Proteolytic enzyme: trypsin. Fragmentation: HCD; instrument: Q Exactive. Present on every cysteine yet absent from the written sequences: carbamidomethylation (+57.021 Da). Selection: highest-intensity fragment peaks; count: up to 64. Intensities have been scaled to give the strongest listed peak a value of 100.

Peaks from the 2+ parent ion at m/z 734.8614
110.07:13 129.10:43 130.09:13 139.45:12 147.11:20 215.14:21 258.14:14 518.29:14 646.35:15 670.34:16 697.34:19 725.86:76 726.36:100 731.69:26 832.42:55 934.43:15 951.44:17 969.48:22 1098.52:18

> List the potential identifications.
ELQEHWQK[+114.0429]EK
Confidence in the match: confident, 99%
Close rivals: none found

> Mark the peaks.
y1 at 147.11 | y3 at 518.29 | y4 at 646.35 | y5 at 832.42 | y6 at 969.48 | y7 at 1098.52 | y9^2 at 670.34 | b7 at 951.44 | y1-18 at 129.10 | y1-17 at 130.09 | y2-18 at 258.14 | a2 at 215.14 | precursor-18^2 at 725.86 | precursor-17^2 at 726.36 | immonium H at 110.07

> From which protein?
Sorting nexin-20 (Snx20, Q9D2Y5), residues 56 to 65.

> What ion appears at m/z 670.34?
m/z 670.34 represents y9^2, namely the last 9 residues (LQEHWQKEK), charge 2+.

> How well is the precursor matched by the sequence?
The theoretical m/z is 734.8626, which gives an error of -1.6 ppm.

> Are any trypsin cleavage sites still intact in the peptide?
Count: 0.